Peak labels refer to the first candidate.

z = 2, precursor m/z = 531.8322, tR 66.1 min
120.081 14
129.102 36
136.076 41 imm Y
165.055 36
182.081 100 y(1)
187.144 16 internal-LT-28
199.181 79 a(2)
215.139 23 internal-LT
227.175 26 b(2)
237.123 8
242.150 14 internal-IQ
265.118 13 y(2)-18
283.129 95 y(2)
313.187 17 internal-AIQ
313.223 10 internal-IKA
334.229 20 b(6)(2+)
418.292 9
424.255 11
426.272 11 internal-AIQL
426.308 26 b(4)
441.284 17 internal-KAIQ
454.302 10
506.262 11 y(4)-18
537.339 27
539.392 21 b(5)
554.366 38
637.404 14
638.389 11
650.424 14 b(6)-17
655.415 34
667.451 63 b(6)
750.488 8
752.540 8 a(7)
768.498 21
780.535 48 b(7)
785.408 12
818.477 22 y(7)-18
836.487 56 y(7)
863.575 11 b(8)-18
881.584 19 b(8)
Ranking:
- LIKAIQLTY, 99%
Modified residues: none
Formula: C51H87N11O13
Precursor error: +1.3 ppm
Intensity explained: 73%
Cleavages seen: 6 of 8
Organism: Homo sapiens
Observed mass: 1061.650 Da
Order taken from the database: K3-A4

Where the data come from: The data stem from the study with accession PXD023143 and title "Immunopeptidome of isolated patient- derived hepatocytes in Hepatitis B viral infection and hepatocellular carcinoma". The sample is from Homo sapiens. Sample preparation did not include digestion with a protease. The measurements used Orbitrap Fusion Lumos as the mass spectrometer and HCD for fragmentation.